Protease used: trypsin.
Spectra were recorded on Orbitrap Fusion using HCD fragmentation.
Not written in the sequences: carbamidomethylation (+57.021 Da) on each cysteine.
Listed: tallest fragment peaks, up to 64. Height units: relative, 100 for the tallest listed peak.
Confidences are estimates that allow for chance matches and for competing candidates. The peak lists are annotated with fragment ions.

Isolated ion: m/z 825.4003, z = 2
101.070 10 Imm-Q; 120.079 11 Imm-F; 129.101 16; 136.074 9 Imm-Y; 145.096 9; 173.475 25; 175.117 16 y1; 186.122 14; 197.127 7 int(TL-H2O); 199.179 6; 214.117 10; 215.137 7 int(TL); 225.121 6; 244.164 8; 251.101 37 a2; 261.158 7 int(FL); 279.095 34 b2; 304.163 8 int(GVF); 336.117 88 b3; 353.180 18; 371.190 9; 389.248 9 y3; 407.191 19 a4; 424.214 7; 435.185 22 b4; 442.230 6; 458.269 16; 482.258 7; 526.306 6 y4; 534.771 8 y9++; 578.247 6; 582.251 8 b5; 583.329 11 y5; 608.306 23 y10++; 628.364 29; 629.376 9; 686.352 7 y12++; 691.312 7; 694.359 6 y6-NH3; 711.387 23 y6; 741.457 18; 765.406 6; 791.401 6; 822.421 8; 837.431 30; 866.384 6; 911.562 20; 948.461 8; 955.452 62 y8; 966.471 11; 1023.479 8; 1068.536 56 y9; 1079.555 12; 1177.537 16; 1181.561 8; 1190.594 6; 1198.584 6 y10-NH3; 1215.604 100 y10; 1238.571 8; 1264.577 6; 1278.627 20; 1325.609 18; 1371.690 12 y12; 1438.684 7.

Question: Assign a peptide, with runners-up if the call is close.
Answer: DYGVFLEDQGHTLR
ID confidence: confident

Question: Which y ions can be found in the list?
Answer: y1, y3, y4, y5, y6, y8, y9, y10 and y12.

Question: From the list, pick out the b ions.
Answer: b2, b3, b4 and b5.

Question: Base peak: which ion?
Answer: The ion y10 accounts for m/z 1215.604: the last 10 residues (FLEDQGHTLR), charge 1+.